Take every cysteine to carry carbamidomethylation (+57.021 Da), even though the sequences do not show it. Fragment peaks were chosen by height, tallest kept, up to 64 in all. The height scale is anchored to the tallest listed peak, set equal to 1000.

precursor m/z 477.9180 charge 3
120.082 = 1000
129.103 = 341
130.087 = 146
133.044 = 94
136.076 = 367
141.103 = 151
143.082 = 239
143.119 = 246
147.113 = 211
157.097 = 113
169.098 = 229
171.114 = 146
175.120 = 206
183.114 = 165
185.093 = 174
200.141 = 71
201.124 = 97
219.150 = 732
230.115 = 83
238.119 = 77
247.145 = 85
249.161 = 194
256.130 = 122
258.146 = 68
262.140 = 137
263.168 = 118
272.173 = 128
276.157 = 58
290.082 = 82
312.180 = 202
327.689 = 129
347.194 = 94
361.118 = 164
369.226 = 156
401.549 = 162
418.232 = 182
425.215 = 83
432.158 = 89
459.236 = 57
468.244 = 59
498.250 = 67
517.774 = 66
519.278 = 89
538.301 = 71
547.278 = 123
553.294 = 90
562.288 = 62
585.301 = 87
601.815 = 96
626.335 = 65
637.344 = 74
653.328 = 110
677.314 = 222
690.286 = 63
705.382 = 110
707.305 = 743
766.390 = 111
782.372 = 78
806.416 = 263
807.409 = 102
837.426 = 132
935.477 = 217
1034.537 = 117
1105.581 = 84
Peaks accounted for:
m/z 147.113: y1
m/z 262.140: y2
m/z 519.278: y4
m/z 705.382: y6
m/z 806.416: y7
m/z 935.477: y8
m/z 468.244: y8²⁺
m/z 1034.537: y9
m/z 517.774: y9²⁺
m/z 1105.581: y10
m/z 553.294: y10²⁺
m/z 601.815: y11²⁺
m/z 401.549: y11³⁺
m/z 143.082: b2
m/z 230.115: b3
m/z 129.103: y1-H2O
m/z 130.087: y1-NH3
m/z 459.236: y8-H2O²⁺
Likeliest peptide: AASPAVETSVKEDK (0.99)
Modified residues: none
Formula: C60H102N16O24
Calculated monoisotopic mass: 1430.7253 Da
Precursor mass error: +4.8 ppm
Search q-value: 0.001

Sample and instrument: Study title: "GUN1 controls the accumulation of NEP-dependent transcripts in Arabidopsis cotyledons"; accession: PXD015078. The sample is from Arabidopsis thaliana. Experimental condition: strain: Col-0; genotype: wild type; material: seedlings (cotyledons); treatment: none (no lincomycin); time: 6 days after sowing; extract: soluble protein fraction. Digestion was done with trypsin. Instrument used: Q Exactive.